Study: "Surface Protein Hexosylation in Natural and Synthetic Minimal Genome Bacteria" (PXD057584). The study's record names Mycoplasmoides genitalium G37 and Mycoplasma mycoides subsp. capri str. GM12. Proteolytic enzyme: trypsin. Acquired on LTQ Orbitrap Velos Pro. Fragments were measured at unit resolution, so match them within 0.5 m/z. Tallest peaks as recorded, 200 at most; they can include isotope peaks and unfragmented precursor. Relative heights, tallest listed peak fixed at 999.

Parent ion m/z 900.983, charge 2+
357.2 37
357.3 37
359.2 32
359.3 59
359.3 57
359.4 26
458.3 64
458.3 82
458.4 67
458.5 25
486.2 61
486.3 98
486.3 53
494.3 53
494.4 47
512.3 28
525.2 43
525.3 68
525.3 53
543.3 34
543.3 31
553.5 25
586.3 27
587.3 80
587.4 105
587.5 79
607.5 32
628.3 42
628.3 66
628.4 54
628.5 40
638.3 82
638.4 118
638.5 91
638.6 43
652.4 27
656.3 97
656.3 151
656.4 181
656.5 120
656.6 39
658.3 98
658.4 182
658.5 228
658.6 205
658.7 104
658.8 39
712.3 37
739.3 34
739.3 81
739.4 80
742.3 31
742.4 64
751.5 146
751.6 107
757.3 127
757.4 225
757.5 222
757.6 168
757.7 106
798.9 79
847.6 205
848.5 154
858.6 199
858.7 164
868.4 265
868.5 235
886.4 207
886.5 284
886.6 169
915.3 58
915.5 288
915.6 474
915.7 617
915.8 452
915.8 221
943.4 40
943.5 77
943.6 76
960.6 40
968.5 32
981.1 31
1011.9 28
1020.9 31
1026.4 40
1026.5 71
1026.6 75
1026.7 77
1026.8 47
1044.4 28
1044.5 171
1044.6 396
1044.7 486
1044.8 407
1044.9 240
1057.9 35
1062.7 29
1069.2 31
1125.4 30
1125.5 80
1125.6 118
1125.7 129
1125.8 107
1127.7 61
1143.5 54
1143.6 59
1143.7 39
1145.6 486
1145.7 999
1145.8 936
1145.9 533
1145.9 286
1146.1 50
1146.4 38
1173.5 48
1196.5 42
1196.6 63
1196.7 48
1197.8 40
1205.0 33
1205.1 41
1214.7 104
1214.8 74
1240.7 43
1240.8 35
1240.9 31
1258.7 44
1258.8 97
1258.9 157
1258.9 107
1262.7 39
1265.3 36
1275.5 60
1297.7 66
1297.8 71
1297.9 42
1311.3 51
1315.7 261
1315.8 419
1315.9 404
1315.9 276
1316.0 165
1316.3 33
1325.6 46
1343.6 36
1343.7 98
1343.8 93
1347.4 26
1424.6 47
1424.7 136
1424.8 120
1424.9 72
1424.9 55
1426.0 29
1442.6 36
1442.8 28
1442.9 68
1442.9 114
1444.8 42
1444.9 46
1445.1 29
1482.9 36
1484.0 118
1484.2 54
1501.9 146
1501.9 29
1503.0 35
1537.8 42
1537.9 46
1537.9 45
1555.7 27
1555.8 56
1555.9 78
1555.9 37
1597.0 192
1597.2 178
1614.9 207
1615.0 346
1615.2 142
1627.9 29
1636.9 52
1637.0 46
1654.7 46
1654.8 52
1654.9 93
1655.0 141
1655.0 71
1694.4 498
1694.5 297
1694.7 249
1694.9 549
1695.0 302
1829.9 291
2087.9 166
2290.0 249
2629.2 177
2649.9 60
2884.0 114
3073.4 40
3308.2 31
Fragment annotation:
| m/z | ion |
|---|---|
| 1145.7 | y11 |
| 915.7 | y9 |
| 1044.7 | y10 |
| 1315.8 | y13 |
| 1615.0 | y16 |
| 886.5 | b9 |
| 868.4 | b9-H2O |
| 658.5 | y6 |
| 757.4 | b8 |
| 858.6 | y8 |
| 1597.0 | y16-H2O |
| 656.4 | b7 |
| 1258.9 | y12 |
| 751.5 | y15^2+ |
| 1501.9 | y15 |
| 1655.0 | b17 |
| 1424.7 | b15-H2O |
| 1125.7 | b12-H2O |
| 1484.0 | y15-H2O |
| 638.4 | b7-H2O |
| 1442.9 | b15 |
| 757.7 | y7 |
| 587.4 | y5 |
| 1214.7 | b13 |
| 486.3 | b5 |
| 1343.7 | b14 |
| 458.3 | y4 or a5 |
| 739.3 | b8-H2O |
| 1555.9 | b16 |
| 943.5 | b10 |
| 1297.8 | y13-H2O |
| 525.3 | b6-H2O |
| 628.3 | a7 |
| 1196.6 | b13-H2O |
| 1127.7 | y11-H2O |
| 1143.6 | b12 |
| 359.3 | y3 |
| 1636.9 | b17-H2O |
| 1444.9 | y14 |
| 1325.6 | b14-H2O |
| 1537.9 | b16-H2O |
| 1240.7 | y12-H2O |
| 357.2 | b4 |
| 543.3 | b6 |
Possible identities: {"ADIGEGLTEGTVAEVLVK": "99%"}
Mods: none
Elemental formula: C78H133N19O29
Monoisotopic mass: 1799.9517 Da
Cleavages seen: 16 of 17
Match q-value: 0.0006
Protein match: Dihydrolipoyl dehydrogenase (lpdA, A0AAE2EIN0)
Neutral mass: 1799.951 Da
Peptide ends: one end was not made by the enzyme
Order not fixed by the main ion series: A1-D2